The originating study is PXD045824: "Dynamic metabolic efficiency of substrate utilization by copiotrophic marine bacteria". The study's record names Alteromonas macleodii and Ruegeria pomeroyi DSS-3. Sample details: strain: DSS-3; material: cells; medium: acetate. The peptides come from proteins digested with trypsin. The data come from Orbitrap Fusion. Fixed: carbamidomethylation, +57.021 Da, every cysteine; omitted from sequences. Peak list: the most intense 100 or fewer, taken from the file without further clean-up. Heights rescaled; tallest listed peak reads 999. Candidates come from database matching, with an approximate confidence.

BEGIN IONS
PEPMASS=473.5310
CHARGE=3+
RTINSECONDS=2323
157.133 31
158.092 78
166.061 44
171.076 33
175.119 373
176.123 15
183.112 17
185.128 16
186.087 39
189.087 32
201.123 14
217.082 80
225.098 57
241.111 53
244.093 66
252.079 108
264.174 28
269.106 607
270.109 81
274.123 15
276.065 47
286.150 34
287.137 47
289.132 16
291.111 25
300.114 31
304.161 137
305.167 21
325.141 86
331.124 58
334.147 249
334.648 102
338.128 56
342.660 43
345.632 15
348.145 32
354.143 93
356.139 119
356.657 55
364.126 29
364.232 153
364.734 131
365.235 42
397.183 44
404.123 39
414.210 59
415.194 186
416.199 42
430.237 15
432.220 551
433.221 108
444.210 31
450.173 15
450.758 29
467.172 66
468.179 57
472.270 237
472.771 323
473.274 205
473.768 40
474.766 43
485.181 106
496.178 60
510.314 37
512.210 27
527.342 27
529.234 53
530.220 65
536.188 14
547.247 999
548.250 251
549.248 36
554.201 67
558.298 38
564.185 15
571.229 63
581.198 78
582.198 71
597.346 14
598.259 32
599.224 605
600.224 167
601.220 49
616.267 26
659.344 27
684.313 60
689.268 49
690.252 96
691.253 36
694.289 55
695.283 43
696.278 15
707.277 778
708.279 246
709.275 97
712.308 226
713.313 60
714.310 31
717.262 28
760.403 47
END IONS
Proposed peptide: MHSENLCDQER (confidence 0.99)
PTMs: only the fixed ones; Formula: C54H87N19O22S2; Monoisotopic mass: 1417.5714 Da; Mass error: -0.2 ppm; Matched intensity: 71%; Backbone bonds with an ion: 9 of 10; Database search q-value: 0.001; Species: Ruegeria pomeroyi; Observed mass: 1417.571 Da; Cleavage: one end was not made by the enzyme; Stretches of unproven order: M1-H2
Peak identities: y1-NH3+ at 158.092 | y1+ at 175.119 | y1+ M+1 at 176.123 | int. SE-CO at 189.087 | int. SE at 217.082 | int. HS at 225.098 | a2+ at 241.111 | int. EN at 244.093 | b2+ at 269.106 | b2+ M+1 at 270.109 | y4++ at 274.123 | int. CD at 276.065 | y2-H2O+ at 286.150 | y2-NH3+ at 287.137 | b5-H2O++ at 291.111 | b5++ at 300.114 | y2+ at 304.161 | y2+ M+1 at 305.167 | int. SEN at 331.124 | b3-H2O+ at 338.128 | y5-NH3++ at 345.632 | b6-NH3++ at 348.145 | y5++ at 354.143 | b3+ at 356.139 | b6++ at 356.657 | int. CDQ at 404.123 | y3-H2O+ at 414.210 | y3-NH3+ at 415.194 | y3-NH3+ M+1 at 416.199 | y3+ at 432.220 | y3+ M+1 at 433.221 | int. SENL at 444.210 | b4-H2O+ at 467.172 | b4+ at 485.181 | y4-H2O+ at 529.234 | y4-NH3+ at 530.220 | y4+ at 547.247 | y4+ M+1 at 548.250 | y4+ M+2 at 549.248 | a5+ at 571.229 | b5+ at 599.224 | b5+ M+1 at 600.224 | a6+ at 684.313 | y5-H2O+ at 689.268 | y5-NH3+ at 690.252 | y5-NH3+ M+1 at 691.253 | b6-NH3+ at 695.283 | y5+ at 707.277 | y5+ M+1 at 708.279 | b6+ at 712.308 | b6+ M+1 at 713.313 | b6+ M+2 at 714.310